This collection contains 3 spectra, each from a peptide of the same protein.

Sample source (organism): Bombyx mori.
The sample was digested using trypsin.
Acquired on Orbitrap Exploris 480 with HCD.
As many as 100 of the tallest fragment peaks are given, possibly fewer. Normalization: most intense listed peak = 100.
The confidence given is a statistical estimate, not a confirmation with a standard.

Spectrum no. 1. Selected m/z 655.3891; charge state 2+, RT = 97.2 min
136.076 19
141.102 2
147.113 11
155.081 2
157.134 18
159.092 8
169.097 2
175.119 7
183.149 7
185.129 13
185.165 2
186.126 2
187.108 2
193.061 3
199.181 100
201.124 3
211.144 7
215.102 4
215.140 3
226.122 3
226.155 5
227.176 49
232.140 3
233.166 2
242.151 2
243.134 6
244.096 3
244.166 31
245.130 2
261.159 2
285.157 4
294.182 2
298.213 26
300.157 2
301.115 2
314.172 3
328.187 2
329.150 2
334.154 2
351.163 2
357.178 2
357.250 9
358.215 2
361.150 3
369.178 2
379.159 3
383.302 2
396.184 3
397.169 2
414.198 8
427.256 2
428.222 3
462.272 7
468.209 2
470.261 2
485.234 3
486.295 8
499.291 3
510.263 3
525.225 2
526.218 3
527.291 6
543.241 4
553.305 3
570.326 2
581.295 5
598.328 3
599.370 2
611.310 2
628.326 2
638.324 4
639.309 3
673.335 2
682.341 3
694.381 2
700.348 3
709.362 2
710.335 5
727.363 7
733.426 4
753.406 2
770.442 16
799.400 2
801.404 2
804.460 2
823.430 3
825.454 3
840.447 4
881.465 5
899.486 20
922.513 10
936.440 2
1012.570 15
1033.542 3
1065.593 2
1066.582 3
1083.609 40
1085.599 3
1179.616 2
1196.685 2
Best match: LIALENGIELPK, very strong
Fragment annotation:
mz,ion
147.113,y1
157.134,internal IA-28
183.149,internal LP-28
185.129,internal IA
199.181,a2
211.144,internal LP
215.140,internal LE-28
226.155,y2-18
227.176,b2
243.134,internal LE
244.166,y2
285.157,internal NGI
298.213,b3
300.157,internal GIE
301.115,internal ENG
314.172,internal ALE
357.178,internal LEN
357.250,y3
414.198,internal LENG
427.256,internal IALE
486.295,y4
694.381,b7-17
770.442,y7
899.486,y8
1012.570,y9
1065.593,y10-18
1066.582,y10-17
1083.609,y10
1196.685,y11

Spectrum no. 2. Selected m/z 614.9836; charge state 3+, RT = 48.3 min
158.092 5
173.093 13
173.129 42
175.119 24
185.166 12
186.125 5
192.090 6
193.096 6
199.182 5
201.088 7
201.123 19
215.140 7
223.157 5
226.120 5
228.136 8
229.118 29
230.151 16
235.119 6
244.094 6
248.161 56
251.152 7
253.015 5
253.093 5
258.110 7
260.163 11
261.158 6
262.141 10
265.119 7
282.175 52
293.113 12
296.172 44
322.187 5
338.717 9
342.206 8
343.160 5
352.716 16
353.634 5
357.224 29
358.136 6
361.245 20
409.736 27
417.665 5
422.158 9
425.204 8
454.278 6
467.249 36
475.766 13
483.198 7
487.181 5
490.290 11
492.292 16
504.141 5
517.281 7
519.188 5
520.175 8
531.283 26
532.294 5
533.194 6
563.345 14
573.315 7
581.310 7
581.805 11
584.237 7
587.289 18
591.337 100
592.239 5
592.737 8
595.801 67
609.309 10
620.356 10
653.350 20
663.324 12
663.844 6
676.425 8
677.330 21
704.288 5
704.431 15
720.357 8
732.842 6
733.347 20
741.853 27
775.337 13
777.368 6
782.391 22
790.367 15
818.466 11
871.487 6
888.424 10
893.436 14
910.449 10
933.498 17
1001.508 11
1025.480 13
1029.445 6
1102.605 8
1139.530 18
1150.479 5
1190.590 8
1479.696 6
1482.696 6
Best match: TVRPHLNDQEYEITK, very strong
Fragment annotation:
mz,ion
173.129,a2
201.123,b2
215.140,internal IT
223.157,internal HL-28
228.136,internal LN
230.151,y2-18
235.119,internal PH
244.094,internal DQ
248.161,y2
251.152,internal HL
258.110,internal QE
265.119,internal EY-28
293.113,internal EY
296.172,b5(2+)
343.160,internal LND
352.716,b6(2+)
357.224,b3
358.136,internal NDQ
361.245,y3
409.736,b7(2+)
422.158,internal EYE
454.278,b4
467.249,b8(2+)
487.181,internal NDQE
490.290,y4
531.283,b9(2+)
563.345,a5
587.289,b10-17(2+)
591.337,b5
595.801,b10(2+)
609.309,precursor-17(3+)
653.350,y5
676.425,a6
677.330,b11(2+)
704.431,b6
732.842,b12-18(2+)
733.347,b12-17(2+)
741.853,b12(2+)
782.391,y6
818.466,b7
893.436,y7-17
910.449,y7
933.498,b8
1025.480,y8
1139.530,y9
1190.590,b10
1482.696,b12

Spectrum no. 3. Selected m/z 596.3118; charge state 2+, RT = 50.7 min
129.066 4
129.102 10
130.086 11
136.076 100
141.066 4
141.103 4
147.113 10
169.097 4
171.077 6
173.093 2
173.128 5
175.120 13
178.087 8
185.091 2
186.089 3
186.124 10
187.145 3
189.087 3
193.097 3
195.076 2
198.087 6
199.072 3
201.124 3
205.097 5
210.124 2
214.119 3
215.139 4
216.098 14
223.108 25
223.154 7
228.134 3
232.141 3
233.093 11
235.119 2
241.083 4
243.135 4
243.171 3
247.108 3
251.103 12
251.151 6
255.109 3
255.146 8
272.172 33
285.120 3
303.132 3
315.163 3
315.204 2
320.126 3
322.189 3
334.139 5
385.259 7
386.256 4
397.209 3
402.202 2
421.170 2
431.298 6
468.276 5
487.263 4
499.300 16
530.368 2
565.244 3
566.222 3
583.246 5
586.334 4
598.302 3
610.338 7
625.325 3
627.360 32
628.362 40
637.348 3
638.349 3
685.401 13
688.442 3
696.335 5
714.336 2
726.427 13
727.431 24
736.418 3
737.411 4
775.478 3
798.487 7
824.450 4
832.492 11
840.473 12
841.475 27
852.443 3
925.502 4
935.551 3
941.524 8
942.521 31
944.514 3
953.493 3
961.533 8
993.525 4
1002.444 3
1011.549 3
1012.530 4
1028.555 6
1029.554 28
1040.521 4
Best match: YSTNVQNLPR, very strong
Fragment annotation:
mz,ion
136.076,imm(Y)
175.120,y1
223.108,a2
233.093,b2-18
251.103,b2
255.146,y2-17
272.172,y2
285.120,internal STN-18
303.132,internal STN
334.139,b3-18
385.259,y3
402.202,internal STNV
499.300,y4
610.338,y5-17
627.360,y5
726.427,y6
840.473,y7
941.524,y8
1028.555,y9

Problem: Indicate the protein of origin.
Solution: Choline/carnitine acyltransferase domain-containing protein (A0A8R2ASD8).

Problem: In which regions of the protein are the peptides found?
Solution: YSTNVQNLPR (115-124), TVRPHLNDQEYEITK (140-154), LIALENGIELPK (610-621).

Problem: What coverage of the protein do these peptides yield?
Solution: 37 of 711 residues (5%).